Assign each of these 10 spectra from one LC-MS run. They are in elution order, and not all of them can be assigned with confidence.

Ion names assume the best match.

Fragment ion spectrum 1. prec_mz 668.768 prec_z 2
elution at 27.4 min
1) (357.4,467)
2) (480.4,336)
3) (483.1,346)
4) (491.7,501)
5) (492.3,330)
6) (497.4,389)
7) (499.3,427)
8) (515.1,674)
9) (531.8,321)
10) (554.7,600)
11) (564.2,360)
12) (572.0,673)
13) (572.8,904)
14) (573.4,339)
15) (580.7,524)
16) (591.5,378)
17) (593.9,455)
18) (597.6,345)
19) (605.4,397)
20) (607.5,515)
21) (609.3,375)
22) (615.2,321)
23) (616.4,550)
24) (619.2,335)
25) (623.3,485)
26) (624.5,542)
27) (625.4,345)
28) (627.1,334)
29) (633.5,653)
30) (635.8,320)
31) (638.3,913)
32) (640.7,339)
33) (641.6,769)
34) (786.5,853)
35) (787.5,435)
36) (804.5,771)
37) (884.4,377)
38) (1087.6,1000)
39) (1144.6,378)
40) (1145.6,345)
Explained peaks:
638.3	y6
1087.6	b11
1144.6	b12
1145.6	b12 iso1
Peptide call: TGPSGDPSDC[Carbamidomethyl]IGSS (85%)
Mods: carbamidomethylation on C10
Calculated monoisotopic mass: 1335.5249 Da
Backbone bonds with an ion: 3 of 13
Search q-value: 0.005
Source protein: Protein timeless (tim, P49021)
Protein's organism: Drosophila melanogaster
Order not fixed by the main ion series: T1-S8, D9-I11

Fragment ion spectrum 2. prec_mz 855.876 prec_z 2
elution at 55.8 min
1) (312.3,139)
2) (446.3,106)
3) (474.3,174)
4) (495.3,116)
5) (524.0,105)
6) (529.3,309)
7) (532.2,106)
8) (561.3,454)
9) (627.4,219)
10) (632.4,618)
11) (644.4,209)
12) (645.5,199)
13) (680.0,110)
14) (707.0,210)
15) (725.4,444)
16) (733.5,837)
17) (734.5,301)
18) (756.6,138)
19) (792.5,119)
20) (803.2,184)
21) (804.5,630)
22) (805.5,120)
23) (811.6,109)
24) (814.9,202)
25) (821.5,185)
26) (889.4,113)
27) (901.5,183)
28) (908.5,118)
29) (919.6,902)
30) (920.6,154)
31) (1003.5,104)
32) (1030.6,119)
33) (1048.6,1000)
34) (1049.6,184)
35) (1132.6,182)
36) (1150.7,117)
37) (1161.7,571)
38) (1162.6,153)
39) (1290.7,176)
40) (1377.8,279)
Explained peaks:
474.3	y4
561.3	y5
632.4	y6
733.5	y7
804.5	y8
919.6	y9
1048.6	y10
1161.7	y11
1290.7	y12
1377.8	y13
792.5	b7
1150.7	b11
901.5	y9-H2O
1030.6	y10-H2O
532.2	b5-H2O
889.4	b8-H2O
1132.6	b11-H2O
734.5	y7 iso1
805.5	y8 iso1
920.6	y9 iso1
1049.6	y10 iso1
1162.6	y11 iso1
Peptide call: FDASELEDATASS[Formyl]PSR (35%); else FDASELEDATASSPS[Formyl]R (30%); else FDASELEDATAS[Formyl]SPSR (25%)
Same sequence; the site is what is uncertain.
Source protein: Protein timeless (tim, P49021)
Protein's organism: Drosophila melanogaster

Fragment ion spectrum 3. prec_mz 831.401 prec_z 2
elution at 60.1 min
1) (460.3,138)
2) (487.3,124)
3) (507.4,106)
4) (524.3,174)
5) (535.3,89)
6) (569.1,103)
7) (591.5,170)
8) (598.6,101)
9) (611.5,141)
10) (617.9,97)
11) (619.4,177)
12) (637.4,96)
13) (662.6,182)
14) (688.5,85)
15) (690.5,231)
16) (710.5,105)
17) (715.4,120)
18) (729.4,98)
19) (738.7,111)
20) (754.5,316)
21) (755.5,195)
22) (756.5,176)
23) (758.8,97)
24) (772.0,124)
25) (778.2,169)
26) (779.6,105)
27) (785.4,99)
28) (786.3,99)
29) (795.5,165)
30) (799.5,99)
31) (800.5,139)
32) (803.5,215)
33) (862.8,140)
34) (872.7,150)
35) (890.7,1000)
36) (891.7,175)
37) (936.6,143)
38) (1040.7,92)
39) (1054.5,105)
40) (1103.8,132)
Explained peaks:
619.4	y5
690.5	y6
803.5	y7
890.7	y8
1103.8	y10
710.5	y13^2
754.5	b7-H2O
755.5	b7-H2O iso1
891.7	y8 iso1
Peptide call: ELNSDNVSLAS[Formyl]DLTR (25%); else ELNSDNVSLASDLT[Formyl]R (10%)
Same sequence; the site is what is uncertain.

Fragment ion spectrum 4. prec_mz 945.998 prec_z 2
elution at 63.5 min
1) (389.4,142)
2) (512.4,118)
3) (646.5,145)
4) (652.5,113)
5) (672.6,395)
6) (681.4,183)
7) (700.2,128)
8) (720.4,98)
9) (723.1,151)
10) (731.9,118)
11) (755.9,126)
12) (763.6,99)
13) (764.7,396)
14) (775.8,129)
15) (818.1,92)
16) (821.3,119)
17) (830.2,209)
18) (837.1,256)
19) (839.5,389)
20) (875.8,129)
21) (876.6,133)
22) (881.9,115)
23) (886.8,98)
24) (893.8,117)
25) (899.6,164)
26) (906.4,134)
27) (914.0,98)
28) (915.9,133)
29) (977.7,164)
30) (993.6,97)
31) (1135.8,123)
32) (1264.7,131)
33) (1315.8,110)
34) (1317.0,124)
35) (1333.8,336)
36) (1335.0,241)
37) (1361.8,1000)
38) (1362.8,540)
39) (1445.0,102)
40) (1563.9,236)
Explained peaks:
389.4	y3
646.5	y6
876.6	y8
977.7	y9
1135.8	y11
1264.7	y12
1361.8	y13
681.4	y13^2
731.9	y14^2
1563.9	y15
672.6	y13-H2O^2
723.1	y14-H2O^2
830.2	y16-H2O^2
512.4	b5-H2O
1362.8	y13 iso1
Peptide call: TLLTTPT[Formyl]SATTESGIEIK (70%); else TLLTTPTS[Formyl]ATTESGIEIK (15%)
Same sequence; the site is what is uncertain.
Source protein: Protein timeless (tim, P49021)
Protein's organism: Drosophila melanogaster

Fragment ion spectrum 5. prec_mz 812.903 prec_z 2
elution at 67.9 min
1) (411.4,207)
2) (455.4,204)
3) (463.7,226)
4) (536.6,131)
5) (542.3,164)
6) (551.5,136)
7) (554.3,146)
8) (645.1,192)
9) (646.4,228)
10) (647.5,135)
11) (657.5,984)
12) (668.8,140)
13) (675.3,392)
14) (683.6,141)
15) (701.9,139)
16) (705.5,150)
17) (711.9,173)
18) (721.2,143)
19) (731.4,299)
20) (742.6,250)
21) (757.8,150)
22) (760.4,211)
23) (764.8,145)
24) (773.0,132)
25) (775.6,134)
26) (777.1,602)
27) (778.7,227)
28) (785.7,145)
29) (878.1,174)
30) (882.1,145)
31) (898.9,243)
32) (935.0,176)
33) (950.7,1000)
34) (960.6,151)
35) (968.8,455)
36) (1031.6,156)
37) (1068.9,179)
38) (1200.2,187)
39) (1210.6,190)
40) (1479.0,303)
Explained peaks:
657.5	y5
950.7	y8
675.3	b6
968.8	b9
1479.0	b13
542.3	y4-H2O
Peptide call: YTPDPTPPVPNWLQ (40%)

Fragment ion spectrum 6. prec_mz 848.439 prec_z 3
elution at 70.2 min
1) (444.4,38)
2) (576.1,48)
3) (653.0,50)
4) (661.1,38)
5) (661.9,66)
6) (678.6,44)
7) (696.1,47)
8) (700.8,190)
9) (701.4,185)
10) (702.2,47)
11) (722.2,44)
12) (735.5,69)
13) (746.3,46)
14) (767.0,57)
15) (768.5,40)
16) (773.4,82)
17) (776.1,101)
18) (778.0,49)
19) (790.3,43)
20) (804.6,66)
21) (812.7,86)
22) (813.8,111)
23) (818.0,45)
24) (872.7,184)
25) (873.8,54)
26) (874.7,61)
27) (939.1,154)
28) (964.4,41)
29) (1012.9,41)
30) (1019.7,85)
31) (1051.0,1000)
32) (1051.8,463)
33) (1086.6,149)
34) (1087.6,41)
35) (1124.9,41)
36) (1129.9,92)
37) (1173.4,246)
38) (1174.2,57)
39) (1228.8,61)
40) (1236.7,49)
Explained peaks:
872.7	y8
773.4	y14^2
1051.0	y19^2
700.8	y19^3
1086.6	y20^2
1129.9	y21^2
1173.4	y22^2
873.8	y8 iso1
Peptide call: PTSSAPQGC[Carbamidomethyl]LGNEPFKPPPPLPVR (75%)

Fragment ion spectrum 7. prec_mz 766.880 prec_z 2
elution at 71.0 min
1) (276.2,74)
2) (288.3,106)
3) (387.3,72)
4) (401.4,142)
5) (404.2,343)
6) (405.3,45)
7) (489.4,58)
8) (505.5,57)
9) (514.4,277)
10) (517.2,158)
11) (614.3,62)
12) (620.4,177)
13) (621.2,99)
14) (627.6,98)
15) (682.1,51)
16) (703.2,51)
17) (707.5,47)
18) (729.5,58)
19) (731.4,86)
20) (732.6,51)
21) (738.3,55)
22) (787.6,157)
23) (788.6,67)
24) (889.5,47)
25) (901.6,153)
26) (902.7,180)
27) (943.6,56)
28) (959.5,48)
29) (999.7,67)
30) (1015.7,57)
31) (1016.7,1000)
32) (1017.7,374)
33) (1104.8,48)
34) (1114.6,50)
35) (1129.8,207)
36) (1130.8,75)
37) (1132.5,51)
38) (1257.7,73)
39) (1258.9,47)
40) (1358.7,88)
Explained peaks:
288.3	y2
401.4	y3
514.4	y4
627.6	y5
787.6	y6
902.7	y7
1016.7	y8
1129.8	y9
1257.7	y10
276.2	b2
404.2	b3
517.2	b4
1132.5	b9
1358.7	b11
999.7	y8-NH3
387.3	b3-NH3
614.3	b5-NH3
729.5	b6-NH3
889.5	b7-NH3
1114.6	b9-H2O
489.4	a4
405.3	b3 iso1
788.6	y6 iso1
1017.7	y8 iso1
1130.8	y9 iso1
1258.9	y10 iso1
Peptide call: C[Carbamidomethyl]DQINN[Deamidated]C[Carbamidomethyl]LLLLR (50%); else C[Carbamidomethyl]DQIN[Deamidated]NC[Carbamidomethyl]LLLLR (50%)
Same sequence; the site is what is uncertain.
Source protein: Protein timeless (tim, P49021)
Protein's organism: Drosophila melanogaster

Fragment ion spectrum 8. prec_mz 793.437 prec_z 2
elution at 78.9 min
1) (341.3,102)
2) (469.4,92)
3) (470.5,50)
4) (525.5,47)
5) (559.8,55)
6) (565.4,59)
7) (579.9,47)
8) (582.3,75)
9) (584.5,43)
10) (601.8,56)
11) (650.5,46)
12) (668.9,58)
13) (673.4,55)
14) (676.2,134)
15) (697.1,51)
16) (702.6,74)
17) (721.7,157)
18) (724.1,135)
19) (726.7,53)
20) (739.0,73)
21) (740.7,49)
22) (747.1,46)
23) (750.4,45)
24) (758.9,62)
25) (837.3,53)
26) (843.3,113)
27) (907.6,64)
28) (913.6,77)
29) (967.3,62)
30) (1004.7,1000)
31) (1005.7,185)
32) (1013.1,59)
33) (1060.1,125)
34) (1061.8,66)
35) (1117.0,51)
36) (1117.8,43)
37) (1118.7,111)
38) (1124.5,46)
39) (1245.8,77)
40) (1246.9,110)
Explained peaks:
650.5	y6
721.7	y7
907.6	y9
1004.7	y10
1117.8	y11
1245.8	y12
341.3	b3
469.4	b4
565.4	b5-NH3
1005.7	y10 iso1
Peptide call: [Carbamidomethyl]-LGIQLPADAGSIFAR (70%)

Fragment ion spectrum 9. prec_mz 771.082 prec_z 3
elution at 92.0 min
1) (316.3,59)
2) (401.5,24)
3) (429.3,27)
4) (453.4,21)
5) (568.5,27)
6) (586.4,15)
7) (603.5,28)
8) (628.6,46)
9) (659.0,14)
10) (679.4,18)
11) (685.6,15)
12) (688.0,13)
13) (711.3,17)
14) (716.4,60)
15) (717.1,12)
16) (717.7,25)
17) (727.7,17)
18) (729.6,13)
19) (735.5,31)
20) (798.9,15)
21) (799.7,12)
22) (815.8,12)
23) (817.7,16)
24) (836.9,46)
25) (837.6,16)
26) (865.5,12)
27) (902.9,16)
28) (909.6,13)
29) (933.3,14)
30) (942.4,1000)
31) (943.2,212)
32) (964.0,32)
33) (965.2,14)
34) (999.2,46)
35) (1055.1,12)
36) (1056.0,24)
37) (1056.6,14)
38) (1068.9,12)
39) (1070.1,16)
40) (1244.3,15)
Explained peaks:
603.5	y5
716.4	y6
836.9	y15^2
942.4	y17^2
628.6	y17^3
316.3	b3
429.3	b4
401.5	a4
Peptide call: SDLIPLLEN[Deamidated]AKDDAVLESVIR (60%)

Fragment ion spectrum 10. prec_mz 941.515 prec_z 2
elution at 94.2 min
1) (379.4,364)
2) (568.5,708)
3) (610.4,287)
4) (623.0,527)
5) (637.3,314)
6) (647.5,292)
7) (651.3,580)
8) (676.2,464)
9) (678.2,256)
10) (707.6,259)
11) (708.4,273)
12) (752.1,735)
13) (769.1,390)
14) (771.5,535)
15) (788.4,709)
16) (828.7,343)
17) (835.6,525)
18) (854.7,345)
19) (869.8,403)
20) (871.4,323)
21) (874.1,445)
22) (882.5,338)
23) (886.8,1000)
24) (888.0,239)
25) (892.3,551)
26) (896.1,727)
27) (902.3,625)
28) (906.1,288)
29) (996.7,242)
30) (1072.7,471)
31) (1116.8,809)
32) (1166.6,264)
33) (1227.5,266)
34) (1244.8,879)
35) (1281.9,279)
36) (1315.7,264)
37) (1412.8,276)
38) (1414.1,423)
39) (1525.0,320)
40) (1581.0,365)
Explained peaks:
886.8	y8
1116.8	y10
1244.8	y11
623.0	y11^2
1315.7	y12
996.7	b9
1166.6	b11
854.7	b16^2
1412.8	y13-NH3
610.4	a6
888.0	y8 iso1
Peptide call: PLLENAKDDAVLESVIR (80%)

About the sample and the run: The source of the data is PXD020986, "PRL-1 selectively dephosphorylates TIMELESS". Sample source (organism): Drosophila melanogaster. The sample: strain: S2; material: cells, immunoprecipitated gel band. Digest: trypsin. Instrument = LTQ Orbitrap Elite; fragmentation = CID. Expect fragment mass errors of up to 0.5 m/z.